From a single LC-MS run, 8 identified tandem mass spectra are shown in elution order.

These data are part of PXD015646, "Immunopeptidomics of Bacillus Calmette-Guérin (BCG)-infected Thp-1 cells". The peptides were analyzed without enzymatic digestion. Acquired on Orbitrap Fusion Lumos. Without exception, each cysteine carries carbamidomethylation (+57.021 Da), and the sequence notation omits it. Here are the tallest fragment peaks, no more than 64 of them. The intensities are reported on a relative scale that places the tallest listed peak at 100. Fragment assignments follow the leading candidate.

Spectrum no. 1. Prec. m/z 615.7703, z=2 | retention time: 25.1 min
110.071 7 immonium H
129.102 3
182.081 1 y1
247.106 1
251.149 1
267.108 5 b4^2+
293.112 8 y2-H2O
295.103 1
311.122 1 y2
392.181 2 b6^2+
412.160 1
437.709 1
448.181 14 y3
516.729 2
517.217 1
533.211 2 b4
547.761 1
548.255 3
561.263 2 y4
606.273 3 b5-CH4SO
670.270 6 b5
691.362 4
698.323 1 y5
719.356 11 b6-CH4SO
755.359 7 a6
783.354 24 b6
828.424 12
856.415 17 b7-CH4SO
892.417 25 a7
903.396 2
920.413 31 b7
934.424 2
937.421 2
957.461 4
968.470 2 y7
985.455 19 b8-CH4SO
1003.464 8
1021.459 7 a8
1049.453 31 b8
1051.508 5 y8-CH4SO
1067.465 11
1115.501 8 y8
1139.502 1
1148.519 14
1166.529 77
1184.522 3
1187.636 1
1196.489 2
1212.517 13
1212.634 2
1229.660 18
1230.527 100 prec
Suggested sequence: DM(ox)NRHLHEY - confident, 99%
Elemental formula: C51H75N17O17S

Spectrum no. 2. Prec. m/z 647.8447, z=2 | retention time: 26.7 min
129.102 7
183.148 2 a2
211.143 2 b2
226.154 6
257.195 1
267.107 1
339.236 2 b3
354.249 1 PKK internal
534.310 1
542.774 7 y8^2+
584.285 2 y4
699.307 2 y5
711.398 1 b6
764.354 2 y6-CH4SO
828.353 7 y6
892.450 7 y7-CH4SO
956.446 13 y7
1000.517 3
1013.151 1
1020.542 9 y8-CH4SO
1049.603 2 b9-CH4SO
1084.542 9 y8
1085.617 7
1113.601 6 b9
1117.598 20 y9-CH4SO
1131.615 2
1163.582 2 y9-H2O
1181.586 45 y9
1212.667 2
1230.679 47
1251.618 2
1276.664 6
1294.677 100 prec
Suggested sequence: LPKKEDRM(ox)VY - confident, 99%
Elemental formula: C57H95N15O17S

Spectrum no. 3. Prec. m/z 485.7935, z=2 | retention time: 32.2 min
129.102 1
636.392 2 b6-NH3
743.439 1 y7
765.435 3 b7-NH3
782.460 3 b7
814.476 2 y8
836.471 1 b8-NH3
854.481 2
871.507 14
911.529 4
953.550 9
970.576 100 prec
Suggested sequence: RAVGRLEAV - probable, 90%
Elemental formula: C41H75N15O12

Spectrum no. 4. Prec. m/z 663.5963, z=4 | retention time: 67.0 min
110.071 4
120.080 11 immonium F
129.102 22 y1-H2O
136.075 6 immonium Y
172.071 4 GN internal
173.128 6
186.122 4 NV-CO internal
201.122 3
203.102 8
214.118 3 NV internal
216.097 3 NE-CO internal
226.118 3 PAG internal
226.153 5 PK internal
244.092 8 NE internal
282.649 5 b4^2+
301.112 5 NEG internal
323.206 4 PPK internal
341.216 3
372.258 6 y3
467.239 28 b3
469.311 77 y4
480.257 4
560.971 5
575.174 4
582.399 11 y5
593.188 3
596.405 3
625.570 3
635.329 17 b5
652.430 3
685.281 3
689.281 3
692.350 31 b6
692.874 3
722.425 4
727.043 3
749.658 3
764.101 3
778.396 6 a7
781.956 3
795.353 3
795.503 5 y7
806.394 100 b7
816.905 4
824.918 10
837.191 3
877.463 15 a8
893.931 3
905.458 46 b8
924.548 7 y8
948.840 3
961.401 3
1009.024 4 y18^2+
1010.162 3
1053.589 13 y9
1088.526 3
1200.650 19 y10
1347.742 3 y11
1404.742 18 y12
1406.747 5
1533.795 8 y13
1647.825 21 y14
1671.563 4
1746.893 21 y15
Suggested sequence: RYFPAGNVVNEGFFEENVLPPKK - confident, 99%
Elemental formula: C124H183N31O34

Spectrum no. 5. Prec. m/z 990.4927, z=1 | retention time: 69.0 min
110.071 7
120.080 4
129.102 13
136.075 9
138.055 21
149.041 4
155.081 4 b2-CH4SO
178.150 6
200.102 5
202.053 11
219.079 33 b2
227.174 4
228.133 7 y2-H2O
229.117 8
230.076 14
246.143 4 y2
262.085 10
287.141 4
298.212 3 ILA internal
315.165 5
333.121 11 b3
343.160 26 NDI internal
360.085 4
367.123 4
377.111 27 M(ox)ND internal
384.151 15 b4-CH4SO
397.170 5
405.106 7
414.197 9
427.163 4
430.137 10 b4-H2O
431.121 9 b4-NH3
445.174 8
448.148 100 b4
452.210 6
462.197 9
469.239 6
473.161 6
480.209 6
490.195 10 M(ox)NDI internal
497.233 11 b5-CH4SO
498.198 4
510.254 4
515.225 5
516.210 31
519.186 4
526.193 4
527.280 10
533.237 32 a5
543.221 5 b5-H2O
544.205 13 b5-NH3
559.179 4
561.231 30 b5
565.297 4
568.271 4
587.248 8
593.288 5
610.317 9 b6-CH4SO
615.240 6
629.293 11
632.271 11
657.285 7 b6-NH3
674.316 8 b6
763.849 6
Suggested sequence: AM(ox)NDILAQV - confident, 99%
Elemental formula: C41H71N11O15S

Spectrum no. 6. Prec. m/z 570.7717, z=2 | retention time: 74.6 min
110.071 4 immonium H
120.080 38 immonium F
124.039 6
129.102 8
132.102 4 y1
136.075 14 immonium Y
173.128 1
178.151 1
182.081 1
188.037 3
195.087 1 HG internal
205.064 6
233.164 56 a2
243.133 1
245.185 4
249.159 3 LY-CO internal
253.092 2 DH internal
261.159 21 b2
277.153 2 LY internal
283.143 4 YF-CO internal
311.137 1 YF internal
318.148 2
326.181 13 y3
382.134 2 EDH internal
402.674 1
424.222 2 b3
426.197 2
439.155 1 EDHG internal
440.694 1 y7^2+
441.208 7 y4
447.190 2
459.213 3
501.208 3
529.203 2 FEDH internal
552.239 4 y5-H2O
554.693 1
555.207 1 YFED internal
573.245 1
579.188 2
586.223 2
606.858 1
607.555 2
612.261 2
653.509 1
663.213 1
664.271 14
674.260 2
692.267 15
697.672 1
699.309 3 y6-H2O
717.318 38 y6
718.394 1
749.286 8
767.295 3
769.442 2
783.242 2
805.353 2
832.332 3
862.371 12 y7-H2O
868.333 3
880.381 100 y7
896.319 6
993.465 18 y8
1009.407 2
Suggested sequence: FLYFEDHGL - confident, 99%
Elemental formula: C56H73N11O15

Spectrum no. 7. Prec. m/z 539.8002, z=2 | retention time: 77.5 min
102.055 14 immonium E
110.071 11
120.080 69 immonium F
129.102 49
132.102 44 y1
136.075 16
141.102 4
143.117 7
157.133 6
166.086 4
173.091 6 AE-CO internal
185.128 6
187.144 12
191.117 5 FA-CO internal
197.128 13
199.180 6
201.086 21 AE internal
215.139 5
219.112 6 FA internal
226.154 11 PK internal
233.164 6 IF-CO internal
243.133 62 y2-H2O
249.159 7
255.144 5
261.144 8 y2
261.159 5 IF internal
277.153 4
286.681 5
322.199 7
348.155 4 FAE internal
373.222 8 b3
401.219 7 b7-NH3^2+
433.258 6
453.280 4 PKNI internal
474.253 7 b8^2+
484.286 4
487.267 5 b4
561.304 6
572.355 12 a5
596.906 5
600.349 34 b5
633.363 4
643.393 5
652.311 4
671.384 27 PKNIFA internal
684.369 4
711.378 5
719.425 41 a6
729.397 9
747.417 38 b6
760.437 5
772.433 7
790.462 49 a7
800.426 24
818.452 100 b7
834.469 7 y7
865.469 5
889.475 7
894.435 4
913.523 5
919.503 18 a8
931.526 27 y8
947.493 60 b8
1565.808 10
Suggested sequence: FPKNIFAEL - confident, 99%
Elemental formula: C53H79N11O13

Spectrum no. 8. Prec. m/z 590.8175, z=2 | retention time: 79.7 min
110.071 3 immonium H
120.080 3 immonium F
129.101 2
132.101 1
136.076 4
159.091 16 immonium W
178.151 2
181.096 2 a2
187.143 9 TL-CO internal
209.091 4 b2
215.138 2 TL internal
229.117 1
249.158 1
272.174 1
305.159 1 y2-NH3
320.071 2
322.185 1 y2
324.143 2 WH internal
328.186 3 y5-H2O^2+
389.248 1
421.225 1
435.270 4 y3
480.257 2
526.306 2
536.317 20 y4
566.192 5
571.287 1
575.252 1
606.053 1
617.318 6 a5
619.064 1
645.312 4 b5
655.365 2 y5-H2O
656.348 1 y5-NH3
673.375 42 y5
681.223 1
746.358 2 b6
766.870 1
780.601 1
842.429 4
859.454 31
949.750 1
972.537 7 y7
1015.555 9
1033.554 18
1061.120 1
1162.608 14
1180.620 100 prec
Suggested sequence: (pyro)-QPIWHTLRF - confident, 99%
Elemental formula: C58H81N15O12